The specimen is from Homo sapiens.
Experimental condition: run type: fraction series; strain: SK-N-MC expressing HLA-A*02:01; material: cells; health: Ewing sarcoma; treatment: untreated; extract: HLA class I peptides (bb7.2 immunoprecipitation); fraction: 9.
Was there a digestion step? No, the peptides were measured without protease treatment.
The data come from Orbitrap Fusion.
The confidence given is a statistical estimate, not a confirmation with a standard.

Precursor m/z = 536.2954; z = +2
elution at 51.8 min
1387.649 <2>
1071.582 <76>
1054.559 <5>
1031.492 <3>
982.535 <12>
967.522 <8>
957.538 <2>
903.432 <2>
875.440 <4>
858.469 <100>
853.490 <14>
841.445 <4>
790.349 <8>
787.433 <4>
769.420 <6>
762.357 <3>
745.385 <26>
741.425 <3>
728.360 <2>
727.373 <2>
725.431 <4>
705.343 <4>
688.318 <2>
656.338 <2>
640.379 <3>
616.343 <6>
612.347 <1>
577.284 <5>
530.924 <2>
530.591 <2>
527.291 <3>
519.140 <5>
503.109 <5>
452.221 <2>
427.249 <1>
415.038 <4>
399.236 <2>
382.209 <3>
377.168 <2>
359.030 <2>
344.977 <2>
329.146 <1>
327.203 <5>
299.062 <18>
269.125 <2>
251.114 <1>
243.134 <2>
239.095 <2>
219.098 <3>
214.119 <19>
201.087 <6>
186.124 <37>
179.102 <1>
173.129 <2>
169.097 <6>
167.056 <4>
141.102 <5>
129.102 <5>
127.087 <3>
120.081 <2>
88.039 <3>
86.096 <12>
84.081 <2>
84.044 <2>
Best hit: NVIERLQEA (confidence 0.99)
Mods: none; Molecular formula: C45H78N14O16; Calculated mass: 1070.5720 Da; Mass error: +3.9 ppm; Bonds covered: 8 of 8; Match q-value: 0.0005; Taxon: Homo sapiens; Measured neutral mass: 1070.576 Da; Stretches of unproven order: none
Peaks accounted for: y7 at 858.469, precursor at 1071.582, a2 at 186.124, y6 at 745.385, b2 at 214.119, b7 at 853.490, imm(L/I) at 86.096, b8 at 982.535, y5 at 616.343, y2-H2O at 201.087, b3 at 327.203, y7-NH3 at 841.445, b6 at 725.431, y2 at 219.098, precursor-H2O++ at 527.291, imm(E-H2O) at 84.044, y8 at 957.538, internal IER at 399.236, y6-H2O at 727.373, internal IE at 243.134, y6-NH3 at 728.360, b7++ at 427.249, y3-H2O at 329.146, b5 at 612.347